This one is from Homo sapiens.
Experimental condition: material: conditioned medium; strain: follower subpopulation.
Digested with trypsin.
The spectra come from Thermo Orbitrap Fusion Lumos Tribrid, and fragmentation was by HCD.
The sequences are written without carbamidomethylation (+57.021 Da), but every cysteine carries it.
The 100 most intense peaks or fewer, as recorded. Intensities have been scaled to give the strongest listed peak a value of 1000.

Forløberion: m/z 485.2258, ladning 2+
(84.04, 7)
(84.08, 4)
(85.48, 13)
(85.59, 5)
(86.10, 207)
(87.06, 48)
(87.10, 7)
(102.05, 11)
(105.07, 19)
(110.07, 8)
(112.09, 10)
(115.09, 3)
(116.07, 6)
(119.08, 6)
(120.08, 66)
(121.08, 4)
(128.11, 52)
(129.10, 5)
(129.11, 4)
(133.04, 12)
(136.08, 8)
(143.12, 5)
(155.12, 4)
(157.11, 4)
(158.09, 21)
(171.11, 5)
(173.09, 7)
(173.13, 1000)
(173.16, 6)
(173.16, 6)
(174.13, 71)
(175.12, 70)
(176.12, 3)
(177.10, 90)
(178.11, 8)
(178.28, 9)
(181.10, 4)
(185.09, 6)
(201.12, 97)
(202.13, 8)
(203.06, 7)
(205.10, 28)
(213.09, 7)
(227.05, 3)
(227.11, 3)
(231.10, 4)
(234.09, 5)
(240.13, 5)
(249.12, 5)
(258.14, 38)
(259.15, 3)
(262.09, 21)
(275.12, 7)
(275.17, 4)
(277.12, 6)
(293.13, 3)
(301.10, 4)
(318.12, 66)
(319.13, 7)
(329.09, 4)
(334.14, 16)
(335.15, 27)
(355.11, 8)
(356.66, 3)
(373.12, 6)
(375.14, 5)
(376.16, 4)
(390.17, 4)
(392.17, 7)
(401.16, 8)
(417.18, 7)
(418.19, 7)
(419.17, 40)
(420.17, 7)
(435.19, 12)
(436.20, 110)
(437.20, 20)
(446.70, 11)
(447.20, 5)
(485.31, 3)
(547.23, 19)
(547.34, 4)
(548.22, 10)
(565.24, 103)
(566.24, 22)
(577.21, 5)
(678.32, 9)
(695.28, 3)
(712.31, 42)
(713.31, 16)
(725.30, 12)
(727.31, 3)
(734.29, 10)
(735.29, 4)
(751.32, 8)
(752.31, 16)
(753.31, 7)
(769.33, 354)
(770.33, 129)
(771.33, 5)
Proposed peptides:
- SIGFETCR: 0.99
Modified residues: only the fixed ones
Elemental formula: C40H64N12O14S
Precursor error: -1.6 ppm
Backbone bonds with an ion: 6 of 7
Source protein: CD44 antigen (CD44, P16070)
Measured neutral mass: 968.437 Da
Fragment annotation:
Imm-E-H2O	84.04
Imm-L/I	86.10
Imm-L/I M+1	87.10
Imm-E	102.05
Imm-R-NH3	112.09
Imm-F	120.08
Imm-F M+1	121.08
Imm-C(cam)	133.04
internal-IG-CO	143.12
y1-H2O	157.11
y1-NH3	158.09
internal-IG	171.11
a2	173.13
a2 M+1	174.13
y1	175.12
y1 M+1	176.12
internal-GF-CO	177.10
internal-GF-CO M+1	178.11
b2	201.12
b2 M+1	202.13
internal-GF	205.10
internal-ET-H2O	213.09
internal-ET	231.10
internal-TC-CO	234.09
b3-H2O	240.13
internal-FE-CO	249.12
b3	258.14
b3 M+1	259.15
internal-TC	262.09
internal-FE	277.12
y2-NH3	318.12
y2-NH3 M+1	319.13
internal-GFE	334.14
y2	335.15
y5(2+)	356.66
y6-H2O(2+)	376.16
y3-H2O	418.19
y3-NH3	419.17
y3-NH3 M+1	420.17
internal-GFET	435.19
y3	436.20
y3 M+1	437.20
y4-H2O	547.23
y4-NH3	548.22
y4	565.24
y4 M+1	566.24
y5-NH3	695.28
y5	712.31
y5 M+1	713.31
y6-H2O	751.32
y6-NH3	752.31
y6-NH3 M+1	753.31
y6	769.33
y6 M+1	770.33
y6 M+2	771.33